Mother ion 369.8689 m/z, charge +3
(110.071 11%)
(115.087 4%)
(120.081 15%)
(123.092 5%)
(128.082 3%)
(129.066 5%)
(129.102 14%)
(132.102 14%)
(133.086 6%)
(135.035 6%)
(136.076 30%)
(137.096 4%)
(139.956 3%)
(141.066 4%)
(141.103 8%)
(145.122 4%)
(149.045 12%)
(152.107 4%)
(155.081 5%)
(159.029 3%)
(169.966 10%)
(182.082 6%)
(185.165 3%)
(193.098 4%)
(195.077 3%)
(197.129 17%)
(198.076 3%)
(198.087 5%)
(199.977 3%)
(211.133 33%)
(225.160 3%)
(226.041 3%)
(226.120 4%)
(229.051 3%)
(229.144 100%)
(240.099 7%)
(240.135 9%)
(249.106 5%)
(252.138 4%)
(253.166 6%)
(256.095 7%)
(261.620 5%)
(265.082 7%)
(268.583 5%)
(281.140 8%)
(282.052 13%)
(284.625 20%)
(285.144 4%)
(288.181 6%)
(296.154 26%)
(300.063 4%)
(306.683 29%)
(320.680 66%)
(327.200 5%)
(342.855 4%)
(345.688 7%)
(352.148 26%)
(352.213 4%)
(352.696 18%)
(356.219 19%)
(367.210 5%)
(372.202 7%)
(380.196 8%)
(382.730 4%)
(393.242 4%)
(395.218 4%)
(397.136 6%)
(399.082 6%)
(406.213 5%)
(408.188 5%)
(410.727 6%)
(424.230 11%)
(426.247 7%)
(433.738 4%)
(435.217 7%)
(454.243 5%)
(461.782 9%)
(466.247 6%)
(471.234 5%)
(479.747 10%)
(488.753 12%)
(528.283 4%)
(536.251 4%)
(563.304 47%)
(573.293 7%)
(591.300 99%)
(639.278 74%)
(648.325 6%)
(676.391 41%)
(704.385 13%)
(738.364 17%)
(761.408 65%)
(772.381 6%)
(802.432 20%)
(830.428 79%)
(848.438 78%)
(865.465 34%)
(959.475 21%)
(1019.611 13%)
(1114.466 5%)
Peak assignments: 132.102 [y1 +L], 454.243 [b4], 591.300 [b5 +H], 296.154 [b5^2], 704.385 [b6 +L], 352.696 [b6^2], 761.408 [b7 +G], 848.438 [b8 +S], 488.753 [b9^2 +Q], 573.293 [b5-18], 372.202 [b7-18^2], 830.428 [b8-18], 959.475 [b9-17], 479.747 [b9-18^2], 141.103 [a2], 426.247 [a4], 563.304 [a5], 676.391 [a6], 380.196 [EHL internal], 110.071 [imm(H)]
Rank 1: APREHLGSQL - 99%
Mass error: +1.5 ppm | Intensity explained: 40% | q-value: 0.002 | Taxon: Homo sapiens | Stretches of unproven order: A1-E4

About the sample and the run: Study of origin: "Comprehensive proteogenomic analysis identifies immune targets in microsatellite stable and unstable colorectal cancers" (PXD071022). The sample was prepared from Homo sapiens. The sample: material: primary tumor tissue (colon); clinical group: colorectal adenocarcinoma; extract: HLA class I peptides (W6/32 immunoprecipitation). Proteolytic digestion was not part of the sample preparation. The spectra were recorded on Orbitrap Ascend.